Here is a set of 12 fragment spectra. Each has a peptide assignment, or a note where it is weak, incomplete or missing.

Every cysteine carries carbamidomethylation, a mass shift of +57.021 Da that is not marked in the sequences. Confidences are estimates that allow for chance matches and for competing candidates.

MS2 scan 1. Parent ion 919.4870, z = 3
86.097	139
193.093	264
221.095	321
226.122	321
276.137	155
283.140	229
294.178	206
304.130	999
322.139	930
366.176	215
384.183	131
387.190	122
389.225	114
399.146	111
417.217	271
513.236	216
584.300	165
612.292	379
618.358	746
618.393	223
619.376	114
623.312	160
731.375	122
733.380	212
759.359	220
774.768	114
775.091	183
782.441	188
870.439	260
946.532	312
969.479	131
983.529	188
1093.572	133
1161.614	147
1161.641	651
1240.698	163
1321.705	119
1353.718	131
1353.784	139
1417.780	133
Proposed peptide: GYTLPQGTEVFPLLGSILHDPNIFK - 0.90
Explained intensity: 59%
Bond coverage: 9 of 24
What each peak is: 86.10 [immonium L/I]; 221.10 [b2]; 283.14 [int(PQG)]; 294.18 [y2]; 304.13 [b3-H2O]; 322.14 [b3]; 366.18 [int(LHD)]; 417.22 [b4-H2O]; 612.29 [int(PQGTEV)]; 618.36 [y5]; 733.38 [y6]; 782.44 [y14^2+]; 870.44 [y7]; 983.53 [y8]; 1161.64 [y21^2+]

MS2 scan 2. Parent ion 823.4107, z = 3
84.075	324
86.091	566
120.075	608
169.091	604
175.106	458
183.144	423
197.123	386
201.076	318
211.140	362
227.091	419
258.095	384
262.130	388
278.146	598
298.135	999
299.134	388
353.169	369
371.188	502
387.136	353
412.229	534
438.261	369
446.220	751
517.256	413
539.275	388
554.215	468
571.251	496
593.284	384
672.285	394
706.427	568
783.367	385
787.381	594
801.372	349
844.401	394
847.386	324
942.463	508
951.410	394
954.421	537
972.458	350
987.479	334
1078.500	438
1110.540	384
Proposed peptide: none found

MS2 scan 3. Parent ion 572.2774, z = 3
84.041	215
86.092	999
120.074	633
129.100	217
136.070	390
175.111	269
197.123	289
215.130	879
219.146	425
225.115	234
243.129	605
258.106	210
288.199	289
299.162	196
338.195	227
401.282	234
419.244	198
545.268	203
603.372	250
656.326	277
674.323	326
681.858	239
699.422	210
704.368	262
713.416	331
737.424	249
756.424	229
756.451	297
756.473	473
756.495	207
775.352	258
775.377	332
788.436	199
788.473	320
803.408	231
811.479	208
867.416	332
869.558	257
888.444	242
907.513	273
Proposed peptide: unidentified

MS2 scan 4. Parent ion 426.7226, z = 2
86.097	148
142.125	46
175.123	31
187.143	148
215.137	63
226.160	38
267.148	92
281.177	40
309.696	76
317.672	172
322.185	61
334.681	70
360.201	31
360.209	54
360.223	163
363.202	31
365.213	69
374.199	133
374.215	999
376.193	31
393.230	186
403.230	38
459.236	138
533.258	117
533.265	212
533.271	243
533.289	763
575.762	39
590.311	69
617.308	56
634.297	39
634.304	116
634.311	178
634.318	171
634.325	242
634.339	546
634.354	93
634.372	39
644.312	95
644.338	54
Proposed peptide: unassigned

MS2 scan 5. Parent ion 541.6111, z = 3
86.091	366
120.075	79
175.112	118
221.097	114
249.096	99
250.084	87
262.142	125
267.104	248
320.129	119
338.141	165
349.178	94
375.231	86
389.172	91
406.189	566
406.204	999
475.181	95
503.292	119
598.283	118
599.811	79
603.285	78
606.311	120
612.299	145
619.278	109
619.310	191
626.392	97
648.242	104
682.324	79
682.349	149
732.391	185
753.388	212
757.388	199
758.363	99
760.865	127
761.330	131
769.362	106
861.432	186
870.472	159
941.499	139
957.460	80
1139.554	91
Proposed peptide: no confident match

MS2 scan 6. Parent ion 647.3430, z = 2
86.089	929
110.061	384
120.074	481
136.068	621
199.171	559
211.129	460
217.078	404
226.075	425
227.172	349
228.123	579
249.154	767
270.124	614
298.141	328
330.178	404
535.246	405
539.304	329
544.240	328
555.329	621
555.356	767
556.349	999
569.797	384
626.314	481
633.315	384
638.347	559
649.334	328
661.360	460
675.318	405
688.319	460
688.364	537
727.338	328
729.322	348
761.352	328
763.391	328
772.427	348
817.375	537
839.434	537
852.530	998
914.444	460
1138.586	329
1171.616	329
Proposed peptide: unknown

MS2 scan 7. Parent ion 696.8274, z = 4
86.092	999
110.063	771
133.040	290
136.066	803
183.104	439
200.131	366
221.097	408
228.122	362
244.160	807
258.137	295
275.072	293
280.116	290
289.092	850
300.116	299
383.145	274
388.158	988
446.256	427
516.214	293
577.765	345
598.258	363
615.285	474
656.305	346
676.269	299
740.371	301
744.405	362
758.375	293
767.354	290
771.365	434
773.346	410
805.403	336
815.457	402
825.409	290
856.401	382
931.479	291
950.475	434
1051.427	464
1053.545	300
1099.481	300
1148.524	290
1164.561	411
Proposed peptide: unassigned

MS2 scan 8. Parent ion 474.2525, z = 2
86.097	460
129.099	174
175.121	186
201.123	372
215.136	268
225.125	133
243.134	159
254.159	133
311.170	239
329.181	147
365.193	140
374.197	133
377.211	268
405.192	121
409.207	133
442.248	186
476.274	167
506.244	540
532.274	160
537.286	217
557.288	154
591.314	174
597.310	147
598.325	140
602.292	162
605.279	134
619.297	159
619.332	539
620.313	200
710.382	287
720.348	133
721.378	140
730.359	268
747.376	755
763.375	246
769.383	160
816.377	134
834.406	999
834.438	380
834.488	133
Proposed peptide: ISQLEMAR - 0.80; or another sequence or form - 0.20
What each peak is: 86.10 [immonium L/I]; 175.12 [y1]; 201.12 [b2]; 225.13 [int(LE-H2O)]; 243.13 [int(LE)]; 311.17 [b3-H2O]; 329.18 [b3]; 365.19 [y6-H2O^2+]; 374.20 [y6^2+]; 506.24 [y4]; 602.29 [y5-NH3]; 619.33 [y5]; 730.36 [y6-NH3]; 747.38 [y6]; 834.41 [y7]

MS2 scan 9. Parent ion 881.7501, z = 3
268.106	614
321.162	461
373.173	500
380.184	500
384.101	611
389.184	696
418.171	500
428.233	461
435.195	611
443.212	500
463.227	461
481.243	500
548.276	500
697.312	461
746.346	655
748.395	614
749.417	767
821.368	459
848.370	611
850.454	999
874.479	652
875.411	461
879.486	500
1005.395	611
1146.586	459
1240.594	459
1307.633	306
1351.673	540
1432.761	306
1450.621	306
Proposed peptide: unassigned

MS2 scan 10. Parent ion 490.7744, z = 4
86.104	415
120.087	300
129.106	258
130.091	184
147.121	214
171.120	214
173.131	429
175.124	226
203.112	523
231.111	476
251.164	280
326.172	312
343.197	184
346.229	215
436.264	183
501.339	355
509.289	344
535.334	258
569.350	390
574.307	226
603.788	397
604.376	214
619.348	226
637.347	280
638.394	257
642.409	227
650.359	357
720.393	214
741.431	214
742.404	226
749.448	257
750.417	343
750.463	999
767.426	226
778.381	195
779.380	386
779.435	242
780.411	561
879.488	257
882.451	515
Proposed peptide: unidentified

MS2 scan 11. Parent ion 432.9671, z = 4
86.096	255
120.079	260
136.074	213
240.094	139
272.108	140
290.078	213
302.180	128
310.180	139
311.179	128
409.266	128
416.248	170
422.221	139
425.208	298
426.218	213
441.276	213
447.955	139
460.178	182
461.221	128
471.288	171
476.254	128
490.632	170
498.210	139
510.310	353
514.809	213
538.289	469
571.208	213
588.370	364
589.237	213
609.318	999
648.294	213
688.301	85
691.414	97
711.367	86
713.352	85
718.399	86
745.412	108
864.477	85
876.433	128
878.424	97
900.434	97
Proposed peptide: no reliable match

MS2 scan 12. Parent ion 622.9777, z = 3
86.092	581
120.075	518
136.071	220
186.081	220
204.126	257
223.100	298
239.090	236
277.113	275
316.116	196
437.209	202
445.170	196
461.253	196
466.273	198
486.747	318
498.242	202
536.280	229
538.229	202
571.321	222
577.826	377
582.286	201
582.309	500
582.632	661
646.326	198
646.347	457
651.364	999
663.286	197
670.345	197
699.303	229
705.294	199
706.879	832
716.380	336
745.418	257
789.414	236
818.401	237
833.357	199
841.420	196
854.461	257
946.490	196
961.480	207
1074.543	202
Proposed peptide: not identified

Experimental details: Sample: Homo sapiens. Digestion enzyme: trypsin. Instrument = TripleTOF 5600.